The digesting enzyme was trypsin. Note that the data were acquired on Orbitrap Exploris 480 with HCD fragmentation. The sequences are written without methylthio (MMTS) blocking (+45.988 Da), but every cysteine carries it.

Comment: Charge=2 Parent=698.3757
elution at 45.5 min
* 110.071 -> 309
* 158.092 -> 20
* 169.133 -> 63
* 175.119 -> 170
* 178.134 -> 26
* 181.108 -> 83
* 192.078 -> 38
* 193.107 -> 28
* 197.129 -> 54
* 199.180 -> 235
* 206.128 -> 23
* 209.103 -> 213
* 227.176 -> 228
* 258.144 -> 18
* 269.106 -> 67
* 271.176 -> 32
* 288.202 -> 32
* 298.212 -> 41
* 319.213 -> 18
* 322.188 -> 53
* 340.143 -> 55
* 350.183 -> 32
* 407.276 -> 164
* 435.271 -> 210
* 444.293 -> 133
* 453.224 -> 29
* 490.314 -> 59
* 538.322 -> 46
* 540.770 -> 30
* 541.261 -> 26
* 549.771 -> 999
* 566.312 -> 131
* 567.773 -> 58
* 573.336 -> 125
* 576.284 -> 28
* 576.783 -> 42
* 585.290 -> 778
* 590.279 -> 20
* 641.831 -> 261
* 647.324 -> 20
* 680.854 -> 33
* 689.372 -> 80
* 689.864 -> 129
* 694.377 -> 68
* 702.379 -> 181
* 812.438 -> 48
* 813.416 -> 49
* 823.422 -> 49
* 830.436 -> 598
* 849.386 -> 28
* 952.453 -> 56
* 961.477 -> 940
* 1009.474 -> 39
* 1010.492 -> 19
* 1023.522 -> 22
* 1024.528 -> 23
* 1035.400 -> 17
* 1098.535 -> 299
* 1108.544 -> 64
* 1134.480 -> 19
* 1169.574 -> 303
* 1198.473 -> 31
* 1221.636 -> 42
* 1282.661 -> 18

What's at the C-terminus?
R = arginine.

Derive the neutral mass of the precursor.
The calculation (m/z − 1.00728) × 2 returns 1394.737 Da.

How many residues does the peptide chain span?
Residues: 12.

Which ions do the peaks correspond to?
175.119 = y1 | 288.202 = y2 | 444.293 = y4 | 573.336 = y5 | 702.379 = y6 | 830.436 = y7 | 961.477 = y8 | 1098.535 = y9 | 549.771 = y9^2+ | 1169.574 = y10 | 585.290 = y10^2+ | 1282.661 = y11 | 641.831 = y11^2+ | 227.176 = b2 | 298.212 = b3 | 435.271 = b4 | 566.312 = b5 | 694.377 = b6 | 952.453 = b8 | 1009.474 = b9 | 1108.544 = b10 | 1221.636 = b11 | 158.092 = y1-17 | 271.176 = y2-17 | 813.416 = y7-17 | 540.770 = y9-18^2+ | 541.261 = y9-17^2+ | 576.284 = y10-18^2+ | 576.783 = y10-17^2+ | 199.180 = a2 | 407.276 = a4 | 689.372 = precursor-18^2+ | 689.864 = precursor-17^2+ | 181.108 = int(AH-28) | 209.103 = int(AH) | 269.106 = int(HM) | 322.188 = int(LAH) | 340.143 = int(AHM) | 110.071 = imm. H

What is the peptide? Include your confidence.
LLAHMQEEGVIR
Chance of being right: 99%

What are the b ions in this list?
b2, b3, b4, b5, b6, b8, b9, b10 and b11.

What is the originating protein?
Phosphoenolpyruvate carboxykinase, cytosolic [GTP] (Pck1, P07379), residues 56 to 67.

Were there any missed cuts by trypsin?
Count: 0.